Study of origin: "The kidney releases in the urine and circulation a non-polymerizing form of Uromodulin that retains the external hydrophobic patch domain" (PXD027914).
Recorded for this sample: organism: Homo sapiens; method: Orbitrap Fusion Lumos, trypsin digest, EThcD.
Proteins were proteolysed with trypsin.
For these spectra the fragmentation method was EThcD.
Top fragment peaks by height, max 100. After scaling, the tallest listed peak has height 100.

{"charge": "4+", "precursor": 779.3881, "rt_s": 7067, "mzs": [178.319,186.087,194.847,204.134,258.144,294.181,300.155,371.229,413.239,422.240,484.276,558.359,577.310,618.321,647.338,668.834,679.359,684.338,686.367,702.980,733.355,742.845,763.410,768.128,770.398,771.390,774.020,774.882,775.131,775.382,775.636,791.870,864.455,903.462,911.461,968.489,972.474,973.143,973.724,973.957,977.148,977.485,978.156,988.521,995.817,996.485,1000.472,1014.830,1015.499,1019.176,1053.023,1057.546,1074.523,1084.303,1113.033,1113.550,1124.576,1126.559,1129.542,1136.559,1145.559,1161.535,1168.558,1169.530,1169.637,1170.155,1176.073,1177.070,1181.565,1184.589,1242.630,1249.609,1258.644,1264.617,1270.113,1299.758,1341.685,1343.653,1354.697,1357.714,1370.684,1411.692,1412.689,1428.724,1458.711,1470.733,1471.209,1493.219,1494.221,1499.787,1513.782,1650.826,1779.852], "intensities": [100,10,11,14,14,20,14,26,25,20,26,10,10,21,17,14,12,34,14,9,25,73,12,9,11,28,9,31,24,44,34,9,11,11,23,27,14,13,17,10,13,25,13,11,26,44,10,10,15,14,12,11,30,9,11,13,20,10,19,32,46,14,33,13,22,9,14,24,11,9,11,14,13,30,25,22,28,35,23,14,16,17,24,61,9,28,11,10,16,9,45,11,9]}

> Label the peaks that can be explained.
y26+++ at 977.15; z5+ at 577.31; z7+ +SV at 763.41; z12++ at 668.83; z13++ +E at 733.36; z17++ at 996.49; z18++ +L at 1053.02; z20++ +VM[+15.9949] at 1176.07; z21++ +F at 1249.61; b2+ +GQ at 186.09; b21++ at 1168.56; c7+ at 618.32; c9+ +FV at 864.46; c11+ +M[+15.9949]L at 1124.58; c15+ at 1650.83; c17++ +ER at 968.49; c18+++ +D at 684.34; c20++ +SS at 1113.03; c21++ +Q at 1177.07; c23++ +SV at 1270.11; c24++ +F at 1343.65; c27++ +EVA at 1493.22; c27+++ at 995.82; y9-NH3+ at 977.49; y25-H2O++ at 1412.69; z11+H+ at 1181.57; precursor-H2O++++ at 774.88; precursor-NH3++++ at 775.13; internal SGL at 258.14; precursor-NH3++++ isotope at 775.38; precursor-NH3++++ 2nd isotope at 775.64

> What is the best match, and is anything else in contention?
GQSSGLAFVM[+15.9949]LKPWDERDSSQSVFEVAK (0.99)
Likely interfering peptide: AEVIAYNDFIQFK [z=2] - y2+ at 294.18; b3+ at 300.16; b4+ at 413.24; y3+ at 422.24; b5+ at 484.28; b6+ at 647.34; y7+ at 911.46; y8+ at 1074.52; b10+ at 1136.56; y9+ at 1145.56; y10+ at 1258.64; b11+ at 1264.62; y11+ at 1357.71; b12+ at 1411.69